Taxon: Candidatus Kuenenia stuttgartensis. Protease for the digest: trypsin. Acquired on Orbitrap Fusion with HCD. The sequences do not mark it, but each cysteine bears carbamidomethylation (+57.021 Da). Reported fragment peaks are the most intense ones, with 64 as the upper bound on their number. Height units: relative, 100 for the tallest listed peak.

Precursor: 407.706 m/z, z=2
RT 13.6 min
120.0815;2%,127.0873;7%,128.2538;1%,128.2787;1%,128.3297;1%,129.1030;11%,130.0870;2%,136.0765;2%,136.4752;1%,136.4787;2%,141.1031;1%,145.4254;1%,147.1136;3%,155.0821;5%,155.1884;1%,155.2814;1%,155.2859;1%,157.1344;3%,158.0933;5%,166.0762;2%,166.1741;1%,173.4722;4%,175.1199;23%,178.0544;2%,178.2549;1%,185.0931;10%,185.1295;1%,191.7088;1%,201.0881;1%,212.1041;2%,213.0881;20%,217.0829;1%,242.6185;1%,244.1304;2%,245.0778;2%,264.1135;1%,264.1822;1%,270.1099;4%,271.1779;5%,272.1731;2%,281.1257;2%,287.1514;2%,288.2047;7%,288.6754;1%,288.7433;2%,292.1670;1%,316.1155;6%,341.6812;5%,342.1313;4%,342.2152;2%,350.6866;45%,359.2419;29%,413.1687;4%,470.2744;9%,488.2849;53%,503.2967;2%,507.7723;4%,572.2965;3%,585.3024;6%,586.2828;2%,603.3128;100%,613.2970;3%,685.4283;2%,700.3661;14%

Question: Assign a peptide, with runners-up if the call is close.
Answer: {"GGPDEAIR": "99%"}

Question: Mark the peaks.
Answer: int. GP-CO at 127.0873 | int. GP at 155.0821 | int. AI-CO at 157.1344 | y1-NH3 at 158.0933 | y1 at 175.1199 | int. PD-CO at 185.0931 | int. AI at 185.1295 | int. EA at 201.0881 | b3 at 212.1041 | int. PD at 213.0881 | int. DE-CO at 217.0829 | int. DE at 245.0778 | int. GPD at 270.1099 | y2-NH3 at 271.1779 | y2 at 288.2047 | int. DEA at 316.1155 | y6-H2O²⁺ at 341.6812 | int. PDE at 342.1313 | y3-NH3 at 342.2152 | y6²⁺ at 350.6866 | y3 at 359.2419 | int. PDEA at 413.1687 | y4-H2O at 470.2744 | y4 at 488.2849 | y5-H2O at 585.3024 | y5-NH3 at 586.2828 | y5 at 603.3128 | y6 at 700.3661

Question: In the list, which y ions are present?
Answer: y1, y2, y3, y4, y5 and y6.

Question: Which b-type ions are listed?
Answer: b3.

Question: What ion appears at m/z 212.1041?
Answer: m/z 212.1041 is assigned as b3, that is, the first 3 residues (GGP), charge 1+.